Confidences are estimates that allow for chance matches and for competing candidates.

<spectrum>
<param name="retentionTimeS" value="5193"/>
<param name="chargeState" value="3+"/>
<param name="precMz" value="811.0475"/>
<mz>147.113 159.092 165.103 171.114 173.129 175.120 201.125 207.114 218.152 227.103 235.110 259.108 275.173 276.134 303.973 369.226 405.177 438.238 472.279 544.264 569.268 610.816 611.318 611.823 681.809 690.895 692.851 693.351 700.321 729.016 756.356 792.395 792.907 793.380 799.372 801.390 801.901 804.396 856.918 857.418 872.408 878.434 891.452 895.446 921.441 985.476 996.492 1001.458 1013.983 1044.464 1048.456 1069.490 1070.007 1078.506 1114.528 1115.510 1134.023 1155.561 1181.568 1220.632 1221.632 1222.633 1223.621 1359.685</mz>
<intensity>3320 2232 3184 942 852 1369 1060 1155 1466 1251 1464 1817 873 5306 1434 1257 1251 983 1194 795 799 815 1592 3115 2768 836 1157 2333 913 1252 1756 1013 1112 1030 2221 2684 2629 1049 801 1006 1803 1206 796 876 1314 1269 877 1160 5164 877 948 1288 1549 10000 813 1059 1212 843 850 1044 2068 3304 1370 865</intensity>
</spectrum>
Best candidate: FQEGQEEERLALETAMMYGAK (99%)
Mods: none | Error: +0.5 ppm | Intensity explained: 43% | Bond coverage: 15 of 20 | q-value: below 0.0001 | Protein: Coagulation factor XIII A chain (F13A1, F1MW44) | Position in protein: 484-504 | Protein's organism: Bos taurus | Order not fixed by the main ion series: F1-Q2, E8-A11, T14-A15
Peak labels: y1 = 147.113; y2-NH3 = 201.125; y2 = 218.152; b2-NH3 = 259.108; y3 = 275.173; b2 = 276.134; b3 = 405.177; y4 = 438.238; y5 = 569.268; y6 = 700.321; y14(2+) = 792.395; y15(2+) = 856.918; b15-H2O(2+) = 857.418; y8 = 872.408; y16(2+) = 921.441; y17(2+) = 985.476; y9 = 1001.458; y18(2+) = 1013.983; y19-H2O(2+) = 1069.490; y19-NH3(2+) = 1070.007; y19(2+) = 1078.506; y10 = 1114.528; b20-H2O(2+) = 1134.023

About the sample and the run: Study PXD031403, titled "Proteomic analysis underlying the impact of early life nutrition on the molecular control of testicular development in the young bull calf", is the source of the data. The sample is from Bos taurus. Recorded for this sample: material: testes parenchyma. Proteins were digested with trypsin. How were the spectra acquired? On Q Exactive, using HCD.